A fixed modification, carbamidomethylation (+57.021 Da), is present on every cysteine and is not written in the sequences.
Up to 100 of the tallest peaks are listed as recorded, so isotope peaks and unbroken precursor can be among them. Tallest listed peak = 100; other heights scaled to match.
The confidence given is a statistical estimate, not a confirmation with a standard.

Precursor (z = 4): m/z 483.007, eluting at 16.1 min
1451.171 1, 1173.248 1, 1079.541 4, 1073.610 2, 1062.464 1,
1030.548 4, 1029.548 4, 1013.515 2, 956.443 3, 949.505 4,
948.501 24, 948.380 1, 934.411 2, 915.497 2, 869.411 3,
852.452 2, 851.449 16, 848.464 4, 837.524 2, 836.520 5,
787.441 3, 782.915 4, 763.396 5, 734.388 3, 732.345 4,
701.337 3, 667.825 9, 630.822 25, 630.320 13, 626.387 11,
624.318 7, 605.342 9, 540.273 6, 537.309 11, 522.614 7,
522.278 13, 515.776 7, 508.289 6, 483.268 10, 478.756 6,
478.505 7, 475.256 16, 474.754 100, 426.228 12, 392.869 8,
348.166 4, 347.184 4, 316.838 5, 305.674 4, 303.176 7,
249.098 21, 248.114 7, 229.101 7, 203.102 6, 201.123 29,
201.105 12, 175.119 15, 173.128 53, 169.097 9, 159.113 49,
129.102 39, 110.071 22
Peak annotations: 175.119 (y1); 508.289 (y4); 605.342 (y5); 303.176 (y5^2+); 848.464 (y7); 1073.610 (y9); 537.309 (y9^2+); 734.388 (y12^2+); 782.915 (y13^2+); 522.278 (y13^3+); 248.114 (b2-H2O); 249.098 (b2-NH3); 347.184 (b3-H2O); 348.166 (b3-NH3); 701.337 (b6-H2O); 478.505 (p-H2O^4+); 478.756 (p-NH3^4+); 110.071 (immonium H); 522.614 (y13^3+ iso1)
Putative peptide: QHVPEQHPKDKPSFVR, probability 0.90
Theoretical neutral mass: 1928.0017 Da | Cleavages seen: 7 of 15 | Protein match: Protein unc-45 homolog A (UNC45A, Q9H3U1) | Location: 618-633 | Protein's organism: Homo sapiens | Order not fixed by the main ion series: Q1-V3, E5-H7, P8-K9, D10-K11, S13-V15

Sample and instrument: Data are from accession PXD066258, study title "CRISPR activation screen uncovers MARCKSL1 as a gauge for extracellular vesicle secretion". Sample origin: Homo sapiens. The digest was prepared with trypsin. The technique used to fragment the peptides was HCD.